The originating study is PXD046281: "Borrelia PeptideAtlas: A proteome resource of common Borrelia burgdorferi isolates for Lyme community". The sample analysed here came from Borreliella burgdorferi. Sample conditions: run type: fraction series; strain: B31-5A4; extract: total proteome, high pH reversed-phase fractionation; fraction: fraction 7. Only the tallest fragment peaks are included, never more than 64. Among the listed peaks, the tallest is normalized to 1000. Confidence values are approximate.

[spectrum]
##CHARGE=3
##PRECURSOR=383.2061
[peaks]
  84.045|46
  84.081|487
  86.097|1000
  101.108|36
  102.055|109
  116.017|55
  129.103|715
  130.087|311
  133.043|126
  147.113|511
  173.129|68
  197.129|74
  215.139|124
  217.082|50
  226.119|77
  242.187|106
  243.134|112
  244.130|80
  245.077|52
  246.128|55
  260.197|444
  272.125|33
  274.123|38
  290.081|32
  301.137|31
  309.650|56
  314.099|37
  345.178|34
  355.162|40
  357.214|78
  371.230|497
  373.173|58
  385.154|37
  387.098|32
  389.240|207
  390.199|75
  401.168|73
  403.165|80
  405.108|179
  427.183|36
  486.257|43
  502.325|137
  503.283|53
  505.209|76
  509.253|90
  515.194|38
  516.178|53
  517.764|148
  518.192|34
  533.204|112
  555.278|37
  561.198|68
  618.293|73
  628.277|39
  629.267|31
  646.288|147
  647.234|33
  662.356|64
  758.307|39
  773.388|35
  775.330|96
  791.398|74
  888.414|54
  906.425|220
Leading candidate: IKDEC(+57.02)IELK
Reliability: confident
Next best: nothing close
Mass error: +0.9 ppm; Share of listed intensity explained: 86%; Observed mass: 1146.596 Da; Order not shown by the fragments: none
Peak assignments: [(147.113, "y1"), (260.197, "y2"), (389.240, "y3"), (502.325, "y4"), (662.356, "y5"), (791.398, "y6"), (906.425, "y7"), (517.764, "y8++"), (242.187, "b2"), (357.214, "b3"), (486.257, "b4"), (646.288, "b5"), (888.414, "b7"), (129.103, "y1-H2O"), (130.087, "y1-NH3"), (371.230, "y3-H2O"), (773.388, "y6-H2O"), (509.253, "y8-NH3++"), (628.277, "b5-H2O"), (629.267, "b5-NH3"), (618.293, "a5"), (215.139, "internal-IE-CO"), (217.082, "internal-DE-CO"), (243.134, "internal-IE"), (244.130, "internal-KD"), (245.077, "internal-DE"), (246.128, "internal-C(+57.02)I-CO"), (274.123, "internal-C(+57.02)I"), (290.081, "internal-EC(+57.02)"), (355.162, "internal-KDE-H2O"), (373.173, "internal-KDE"), (385.154, "internal-EC(+57.02)I-H2O"), (387.098, "internal-DEC(+57.02)-H2O"), (403.165, "internal-EC(+57.02)I"), (405.108, "internal-DEC(+57.02)"), (518.192, "internal-DEC(+57.02)I"), (533.204, "internal-KDEC(+57.02)"), (84.045, "imm. E-H2O"), (84.081, "imm. K-NH3"), (86.097, "imm. L/I"), (101.108, "imm. K"), (102.055, "imm. E"), (133.043, "imm. C(cam)")]